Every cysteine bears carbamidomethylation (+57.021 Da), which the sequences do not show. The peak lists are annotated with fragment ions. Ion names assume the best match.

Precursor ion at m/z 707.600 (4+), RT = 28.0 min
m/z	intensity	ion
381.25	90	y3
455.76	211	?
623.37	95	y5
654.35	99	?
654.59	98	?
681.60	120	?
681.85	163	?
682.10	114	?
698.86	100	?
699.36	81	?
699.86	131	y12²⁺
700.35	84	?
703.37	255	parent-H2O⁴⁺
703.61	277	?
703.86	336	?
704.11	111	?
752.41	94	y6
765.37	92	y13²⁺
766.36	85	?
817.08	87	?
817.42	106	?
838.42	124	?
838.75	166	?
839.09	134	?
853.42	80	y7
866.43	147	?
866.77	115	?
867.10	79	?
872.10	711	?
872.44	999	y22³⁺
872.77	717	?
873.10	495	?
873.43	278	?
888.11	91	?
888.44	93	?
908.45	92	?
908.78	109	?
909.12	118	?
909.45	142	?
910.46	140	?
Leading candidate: NVTEQEKIDKLMIEMDGTENKSKF - 0.90
Mods: none
Calculated mass: 2826.3779 Da
Protein: Alpha-enolase (ENO1, P06733)
Protein positions: 83-106
Protein's organism: Homo sapiens
Neutral mass: 2826.371 Da
Residues the ladder does not order: N1-V2, T3-L11, I13-G17, N20-K21, S22-F24

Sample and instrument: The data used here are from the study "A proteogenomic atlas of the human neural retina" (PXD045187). The sample was obtained from Homo sapiens. Sample details: material: neural retina; clinical group: healthy (no visual impairment). The protease here was chymotrypsin. The measurements were made on timsTOF Pro 2. Fragments were measured at unit resolution, so match them within 0.5 m/z.